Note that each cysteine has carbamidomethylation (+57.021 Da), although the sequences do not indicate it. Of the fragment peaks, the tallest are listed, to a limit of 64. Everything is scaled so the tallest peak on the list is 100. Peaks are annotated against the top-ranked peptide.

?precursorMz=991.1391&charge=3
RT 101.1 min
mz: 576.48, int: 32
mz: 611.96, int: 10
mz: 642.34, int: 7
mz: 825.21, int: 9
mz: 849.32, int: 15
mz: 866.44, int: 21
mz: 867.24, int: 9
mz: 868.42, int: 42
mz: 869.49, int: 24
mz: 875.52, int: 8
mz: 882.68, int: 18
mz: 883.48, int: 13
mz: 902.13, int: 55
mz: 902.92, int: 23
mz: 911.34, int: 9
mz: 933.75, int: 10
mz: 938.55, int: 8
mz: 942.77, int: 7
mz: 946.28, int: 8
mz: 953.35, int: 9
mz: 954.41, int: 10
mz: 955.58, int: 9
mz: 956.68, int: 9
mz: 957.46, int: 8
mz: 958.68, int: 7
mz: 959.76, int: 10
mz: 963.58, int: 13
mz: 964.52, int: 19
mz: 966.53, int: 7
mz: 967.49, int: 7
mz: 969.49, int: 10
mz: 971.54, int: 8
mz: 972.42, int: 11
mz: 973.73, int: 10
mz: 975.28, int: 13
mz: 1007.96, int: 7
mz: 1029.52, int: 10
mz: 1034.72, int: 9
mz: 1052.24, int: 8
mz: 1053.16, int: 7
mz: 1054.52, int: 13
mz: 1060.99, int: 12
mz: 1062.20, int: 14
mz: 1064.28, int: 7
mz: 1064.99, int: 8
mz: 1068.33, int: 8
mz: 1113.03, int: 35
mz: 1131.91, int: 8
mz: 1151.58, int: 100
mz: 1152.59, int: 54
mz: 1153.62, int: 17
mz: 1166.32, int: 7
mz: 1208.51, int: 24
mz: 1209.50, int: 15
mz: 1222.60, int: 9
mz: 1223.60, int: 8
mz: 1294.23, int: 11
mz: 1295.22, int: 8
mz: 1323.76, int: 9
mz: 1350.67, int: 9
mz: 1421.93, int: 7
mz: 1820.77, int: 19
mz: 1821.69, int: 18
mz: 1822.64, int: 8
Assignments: y9++ (576.48); y10++ (611.96); y5 (642.34); b8 (849.32); b16-H2O++ (866.44); y7 (868.42); y7 isotope (869.49); b16++ (875.52); y15++ (882.68); b17-H2O++ (902.13); b17++ (911.34); b9-H2O (946.28); b18++ (959.76); b9 (964.52); y8 (1054.52); y18++ (1062.20); y9 (1151.58); y9 isotope (1152.59); b11 (1208.51); b11 isotope (1209.50); y10 (1222.60); y10 isotope (1223.60); b23++ (1294.23); y11 (1323.76); b24++ (1350.67); b17 (1820.77); b17 isotope (1821.69)
Call: LLDDGFGMDPFPDDLTAPWPEWALPR
Estimated probability: 90%
Not ruled out: none found
Mods: none; Explained intensity: 61%; Backbone bonds with an ion: 11 of 25; From protein: Heat shock protein beta-8 (Hspb8, Q9JK92); Taxon: Mus musculus; Observed mass: 2970.395 Da; Order not shown by the fragments: L1-M8, P10-F11, P12-L15, P20-E21, W22-A23, P25-R26

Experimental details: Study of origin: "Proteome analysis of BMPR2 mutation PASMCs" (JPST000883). Sample: Mus musculus. Proteins were digested with trypsin. Mass spectrometer: Orbitrap Fusion ETD. Fragments were measured at unit resolution, so match them within 0.5 m/z.